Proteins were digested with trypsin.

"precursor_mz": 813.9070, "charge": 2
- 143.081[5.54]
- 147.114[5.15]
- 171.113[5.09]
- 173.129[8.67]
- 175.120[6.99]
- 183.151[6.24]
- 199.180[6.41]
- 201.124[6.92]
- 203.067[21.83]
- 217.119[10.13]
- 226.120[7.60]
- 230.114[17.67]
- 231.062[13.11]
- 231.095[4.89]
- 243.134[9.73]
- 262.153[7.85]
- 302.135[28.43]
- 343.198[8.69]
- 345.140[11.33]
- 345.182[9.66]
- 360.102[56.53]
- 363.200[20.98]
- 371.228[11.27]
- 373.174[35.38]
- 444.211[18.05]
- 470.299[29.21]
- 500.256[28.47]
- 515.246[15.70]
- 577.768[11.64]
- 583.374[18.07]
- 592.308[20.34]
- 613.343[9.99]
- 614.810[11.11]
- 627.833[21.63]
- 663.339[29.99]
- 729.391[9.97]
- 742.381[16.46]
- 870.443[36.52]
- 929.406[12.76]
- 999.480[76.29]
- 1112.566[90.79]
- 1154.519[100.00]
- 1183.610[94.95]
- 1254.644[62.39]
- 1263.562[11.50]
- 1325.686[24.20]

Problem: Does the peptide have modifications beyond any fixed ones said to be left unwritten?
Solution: Nope.

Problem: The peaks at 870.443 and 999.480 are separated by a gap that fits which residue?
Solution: The match is glutamate (E): gap 129.037, residue mass 129.043.

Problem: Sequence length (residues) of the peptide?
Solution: 15 residues.

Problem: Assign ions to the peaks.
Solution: int(AA) = 143.08; int(VA) = 171.11; y1 = 175.12; b2 = 203.07; int(LE) = 243.13; y2 = 262.15; b3 = 302.14; y3 = 363.20; b4 = 373.17; b5 = 444.21; y4 = 500.26; b6 = 515.25; y10++ = 592.31; y5 = 613.34; y11++ = 627.83; y12++ = 663.34; y6 = 742.38; y7 = 870.44; y8 = 999.48; y9 = 1112.57; y10 = 1183.61; y11 = 1254.64; y12 = 1325.69

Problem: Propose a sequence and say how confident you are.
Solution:
* SDVAAALEQELHTSR (almost certain)

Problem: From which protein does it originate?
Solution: ADP-ribosylation factor GTPase-activating protein AGD3 (AGD3, Q5W7F2), residues 148 to 162; number of other genes with the same peptide: 3.